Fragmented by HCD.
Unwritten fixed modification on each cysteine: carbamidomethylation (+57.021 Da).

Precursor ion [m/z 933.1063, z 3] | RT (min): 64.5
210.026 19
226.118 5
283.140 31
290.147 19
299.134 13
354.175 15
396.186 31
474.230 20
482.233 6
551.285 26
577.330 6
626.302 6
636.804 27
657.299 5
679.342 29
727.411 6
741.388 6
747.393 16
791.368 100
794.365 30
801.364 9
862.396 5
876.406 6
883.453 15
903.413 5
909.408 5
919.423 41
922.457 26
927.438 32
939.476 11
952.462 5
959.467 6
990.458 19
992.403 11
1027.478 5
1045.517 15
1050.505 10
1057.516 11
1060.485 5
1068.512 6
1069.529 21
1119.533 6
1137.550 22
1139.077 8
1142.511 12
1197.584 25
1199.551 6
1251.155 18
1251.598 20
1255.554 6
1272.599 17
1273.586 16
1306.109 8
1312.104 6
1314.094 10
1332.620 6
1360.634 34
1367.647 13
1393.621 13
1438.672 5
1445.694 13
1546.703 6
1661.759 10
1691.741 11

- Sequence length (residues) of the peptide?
  The peptide is 23 residues long.

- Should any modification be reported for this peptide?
  No modifications to list.

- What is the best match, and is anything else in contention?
  #1 AVTELGRPDEEYWNSQKDFLEDR | 0.99

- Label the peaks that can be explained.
  1360.63 is b12, 927.44 is prec-NH3+++, 794.37 is y6, 679.34 is y5, 922.46 is y7, 1197.58 is b11, 1137.55 is y9, 1251.60 is y10, 290.15 is y2, 1142.51 is y18++, 939.48 is b9, 1314.09 is y21++, 1050.51 is y8, 1546.70 is b13, 1119.53 is y9-H2O, 876.41 is y21+++, 1312.10 is b22++, 727.41 is b7, 1068.51 is b10, 626.30 is y10++